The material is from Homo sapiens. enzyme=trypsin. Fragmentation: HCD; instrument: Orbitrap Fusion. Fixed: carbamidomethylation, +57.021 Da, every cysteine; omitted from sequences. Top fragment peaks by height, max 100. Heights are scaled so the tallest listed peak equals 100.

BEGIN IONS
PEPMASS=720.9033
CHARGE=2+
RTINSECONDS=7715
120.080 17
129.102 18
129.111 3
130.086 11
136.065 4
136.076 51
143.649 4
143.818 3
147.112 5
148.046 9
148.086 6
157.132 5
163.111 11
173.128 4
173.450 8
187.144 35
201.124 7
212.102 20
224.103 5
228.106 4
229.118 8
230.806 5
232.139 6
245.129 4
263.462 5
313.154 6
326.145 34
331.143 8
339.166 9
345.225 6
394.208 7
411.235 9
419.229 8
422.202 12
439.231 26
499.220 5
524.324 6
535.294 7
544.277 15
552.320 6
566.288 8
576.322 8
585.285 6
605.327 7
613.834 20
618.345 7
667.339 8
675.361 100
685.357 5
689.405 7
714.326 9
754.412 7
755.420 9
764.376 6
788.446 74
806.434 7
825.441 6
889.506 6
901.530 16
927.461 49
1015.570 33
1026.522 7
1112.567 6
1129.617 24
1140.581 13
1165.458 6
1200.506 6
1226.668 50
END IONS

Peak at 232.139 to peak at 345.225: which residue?
Peak-to-peak difference 113.086; matches leucine or isoleucine (L/I), residue mass 113.084.

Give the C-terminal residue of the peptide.
Arginine, i.e. R.

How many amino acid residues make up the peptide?
It has 13 residues.

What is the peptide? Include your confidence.
TIPNNLIGCIIGR
How sure: 0.99

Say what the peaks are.
232.139 (y(2) +GR), 345.225 (y(3) +I), 618.345 (y(5) +CI), 675.361 (y(6) +G), 788.446 (y(7) +I), 901.530 (y(8) +L), 1015.570 (y(9) +N), 1129.617 (y(10) +N), 1226.668 (y(11) +P), 613.834 (y(11)^2), 605.327 (y(11)-17^2), 806.434 (b(8)-17), 187.144 (a(2)), 212.102 (int. PN), 326.145 (int. PNN), 331.143 (int. IGC), 439.231 (int. IPNN)